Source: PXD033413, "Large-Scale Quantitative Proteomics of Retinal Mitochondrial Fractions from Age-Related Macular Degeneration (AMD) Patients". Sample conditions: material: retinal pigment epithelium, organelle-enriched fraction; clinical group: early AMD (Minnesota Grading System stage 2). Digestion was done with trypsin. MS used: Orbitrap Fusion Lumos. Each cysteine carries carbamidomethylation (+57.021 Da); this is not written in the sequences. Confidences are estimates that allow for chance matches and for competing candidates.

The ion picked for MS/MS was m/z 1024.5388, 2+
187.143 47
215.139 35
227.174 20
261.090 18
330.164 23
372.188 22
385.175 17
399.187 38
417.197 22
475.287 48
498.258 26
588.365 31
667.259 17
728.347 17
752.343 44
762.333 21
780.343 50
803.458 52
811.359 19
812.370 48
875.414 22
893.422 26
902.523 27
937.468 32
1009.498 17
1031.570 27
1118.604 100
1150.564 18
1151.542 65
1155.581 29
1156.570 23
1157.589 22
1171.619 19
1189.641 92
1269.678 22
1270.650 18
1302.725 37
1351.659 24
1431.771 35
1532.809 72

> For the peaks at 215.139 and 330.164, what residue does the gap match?
A gap of 115.025 fits aspartate (D), residue mass 115.027.

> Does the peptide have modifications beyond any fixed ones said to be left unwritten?
No.

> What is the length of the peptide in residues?
19 amino acid residues.

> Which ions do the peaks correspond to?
[(475.287, "y4+"), (588.365, "y5+ +L"), (803.458, "y7+ +SQ"), (902.523, "y8+ +V"), (1031.570, "y9+ +E"), (1118.604, "y10+ +S"), (1189.641, "y11+ +A"), (1302.725, "y12+ +L"), (1431.771, "y13+ +E"), (1532.809, "y14+ +T"), (215.139, "b2+ +TL"), (330.164, "b3+ +D"), (417.197, "b4+ +S"), (1171.619, "y11-H2O+"), (399.187, "b4-H2O+"), (498.258, "b5-H2O+"), (728.347, "b7-H2O+"), (187.143, "a2+")]

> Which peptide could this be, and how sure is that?
TLDSVTELASEVSQLNTIK
Reliability: high, 99%